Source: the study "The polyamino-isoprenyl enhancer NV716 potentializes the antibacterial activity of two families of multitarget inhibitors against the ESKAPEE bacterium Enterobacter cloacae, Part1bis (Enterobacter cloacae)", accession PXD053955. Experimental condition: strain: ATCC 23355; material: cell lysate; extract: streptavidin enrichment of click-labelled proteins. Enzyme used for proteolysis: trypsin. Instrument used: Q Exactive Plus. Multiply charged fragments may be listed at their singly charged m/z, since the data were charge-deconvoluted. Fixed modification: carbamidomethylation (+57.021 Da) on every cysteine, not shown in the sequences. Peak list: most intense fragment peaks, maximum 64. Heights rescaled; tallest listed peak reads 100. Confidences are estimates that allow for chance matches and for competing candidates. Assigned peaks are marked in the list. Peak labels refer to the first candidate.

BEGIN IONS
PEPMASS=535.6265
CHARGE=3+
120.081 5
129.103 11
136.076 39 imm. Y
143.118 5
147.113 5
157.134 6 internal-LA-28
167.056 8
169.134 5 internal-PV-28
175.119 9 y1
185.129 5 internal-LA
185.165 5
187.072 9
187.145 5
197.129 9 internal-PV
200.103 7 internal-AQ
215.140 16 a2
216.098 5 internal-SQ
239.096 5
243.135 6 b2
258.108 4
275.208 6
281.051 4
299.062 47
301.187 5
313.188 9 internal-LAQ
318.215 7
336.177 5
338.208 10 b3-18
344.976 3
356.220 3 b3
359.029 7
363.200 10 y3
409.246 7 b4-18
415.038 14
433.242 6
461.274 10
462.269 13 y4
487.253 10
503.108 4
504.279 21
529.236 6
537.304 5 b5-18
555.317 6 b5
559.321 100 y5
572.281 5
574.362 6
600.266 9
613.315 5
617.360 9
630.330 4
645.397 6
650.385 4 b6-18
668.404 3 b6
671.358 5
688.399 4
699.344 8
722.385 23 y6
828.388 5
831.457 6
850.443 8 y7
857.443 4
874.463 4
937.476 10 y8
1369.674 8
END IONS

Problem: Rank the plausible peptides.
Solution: EILAQLSQYPVSTR
Match probability: 99%
Not ruled out: nothing close

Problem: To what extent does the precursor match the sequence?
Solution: The calculated m/z comes out at 535.6263, for an error of +0.4 ppm.